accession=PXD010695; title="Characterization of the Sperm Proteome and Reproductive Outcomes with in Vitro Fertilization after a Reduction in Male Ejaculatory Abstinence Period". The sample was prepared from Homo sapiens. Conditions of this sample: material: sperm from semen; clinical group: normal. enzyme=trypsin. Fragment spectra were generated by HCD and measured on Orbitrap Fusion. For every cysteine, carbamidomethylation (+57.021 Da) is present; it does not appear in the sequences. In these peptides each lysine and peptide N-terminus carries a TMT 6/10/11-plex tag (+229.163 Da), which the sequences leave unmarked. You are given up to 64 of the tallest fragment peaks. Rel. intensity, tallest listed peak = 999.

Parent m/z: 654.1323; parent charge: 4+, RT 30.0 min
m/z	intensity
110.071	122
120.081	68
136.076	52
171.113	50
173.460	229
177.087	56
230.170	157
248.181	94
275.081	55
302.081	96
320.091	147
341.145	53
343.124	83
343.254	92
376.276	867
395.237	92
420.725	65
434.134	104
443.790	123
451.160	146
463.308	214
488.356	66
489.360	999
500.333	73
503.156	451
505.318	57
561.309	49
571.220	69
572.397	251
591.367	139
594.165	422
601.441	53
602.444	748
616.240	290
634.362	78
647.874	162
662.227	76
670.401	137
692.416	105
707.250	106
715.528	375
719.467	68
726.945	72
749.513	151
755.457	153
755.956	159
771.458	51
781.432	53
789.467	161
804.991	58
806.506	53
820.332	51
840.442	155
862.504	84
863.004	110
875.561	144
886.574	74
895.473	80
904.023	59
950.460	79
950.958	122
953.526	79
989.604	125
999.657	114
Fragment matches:
mz,ion
376.276,y1
463.308,y2
591.367,y3
692.416,y4
789.467,y5
395.237,y5^2+
343.254,b1
749.513,b5
886.574,b6
443.790,b6^2+
999.657,b7
500.333,b7^2+
670.401,b10^2+
726.945,b11^2+
755.457,b12^2+
804.991,b13^2+
862.504,b14^2+
771.458,y5-H2O
904.023,b15-H2O^2+
341.145,PEN internal
110.071,imm(H)
230.170,cleaved tag
755.956,b12^2+ iso1
863.004,b14^2+ iso1
Putative IDs: {"LPPIVHLPENIGVDTPTQSK": "secure"}
Modified residues: only the fixed ones | Molecular formula: C113[13C]8H199N27[15N]2O34 | Mass error: +2.2 ppm | Intensity explained: 34% | Bonds covered: 14 of 19 | Observed mass: 2612.500 Da